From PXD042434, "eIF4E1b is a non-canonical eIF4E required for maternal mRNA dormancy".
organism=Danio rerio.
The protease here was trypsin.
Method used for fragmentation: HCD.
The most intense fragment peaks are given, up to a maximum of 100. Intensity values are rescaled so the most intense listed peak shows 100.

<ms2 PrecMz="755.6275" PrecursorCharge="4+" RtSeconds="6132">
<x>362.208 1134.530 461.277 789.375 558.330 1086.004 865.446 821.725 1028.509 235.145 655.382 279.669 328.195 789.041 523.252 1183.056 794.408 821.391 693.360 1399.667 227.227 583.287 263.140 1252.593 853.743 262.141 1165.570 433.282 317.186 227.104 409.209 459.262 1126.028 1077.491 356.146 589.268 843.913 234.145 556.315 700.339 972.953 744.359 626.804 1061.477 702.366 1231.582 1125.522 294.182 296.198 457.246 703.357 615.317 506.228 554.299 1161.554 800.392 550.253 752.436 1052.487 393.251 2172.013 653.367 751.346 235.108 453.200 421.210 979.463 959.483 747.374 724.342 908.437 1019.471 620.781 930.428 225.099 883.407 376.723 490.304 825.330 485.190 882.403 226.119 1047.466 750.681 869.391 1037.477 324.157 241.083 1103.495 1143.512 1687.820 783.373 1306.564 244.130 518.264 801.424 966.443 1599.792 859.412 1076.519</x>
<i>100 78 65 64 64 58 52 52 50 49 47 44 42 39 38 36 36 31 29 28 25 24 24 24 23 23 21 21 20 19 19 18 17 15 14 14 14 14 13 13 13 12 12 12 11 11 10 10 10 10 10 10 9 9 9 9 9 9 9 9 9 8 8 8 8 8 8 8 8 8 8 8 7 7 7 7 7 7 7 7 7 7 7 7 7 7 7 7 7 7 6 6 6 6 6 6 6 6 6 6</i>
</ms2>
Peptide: VVYVPPPPPEEESSIFSHYATGINFDK
Estimated confidence: 0.99
Mods: none | Elemental formula: C141H203N31O43 | Theoretical neutral mass: 3018.4651 Da | Share of listed intensity explained: 75% | Backbone bonds with an ion: 21 of 26 | Residues whose order the peaks leave open: V1-Y3, S14-I15, G22-I23, D26-K27
Explained peaks: y2 (262.141) | y3 (409.209) | y4 (523.252) | y6 (693.360) | y7 (794.408) | y8 (865.446) | y9 (1028.509) | y10 (1165.570) | y10 2+ (583.287) | y11 (1252.593) | y11 2+ (626.804) | y12 (1399.667) | y12 2+ (700.339) | y14 (1599.792) | y14 2+ (800.392) | y15 2+ (843.913) | y16 2+ (908.437) | y17 2+ (972.953) | y18 2+ (1037.477) | y19 2+ (1086.004) | y19 3+ (724.342) | y20 2+ (1134.530) | y21 2+ (1183.056) | y21 3+ (789.041) | y22 2+ (1231.582) | y22 3+ (821.391) | y23 3+ (853.743) | b3 (362.208) | b4 (461.277) | b5 (558.330) | b6 (655.382) | b7 (752.436) | y2-H2O (244.130) | y4-NH3 (506.228) | y19-NH3 2+ (1077.491) | y20-H2O 2+ (1125.522) | a4 (433.282) | int(SH) (225.099) | int(PE) (227.104) | int(FS) (235.108) | int(VY-CO) (235.145) | int(VY) (263.140) | int(VPP) (294.182) | int(PPE) (324.157) | int(PEE) (356.146) | int(PPPE) (421.210) | int(PPEE) (453.200) | int(YVPP) (457.246) | int(VYVP) (459.262) | int(PEEE) (485.190) | int(PPPPE) (518.264) | int(PPPEE) (550.253) | int(PPPPPE) (615.317) | y21 3+ 13C (789.375) | y22 3+ 13C (821.725) | y20-H2O 2+ 13C (1126.028)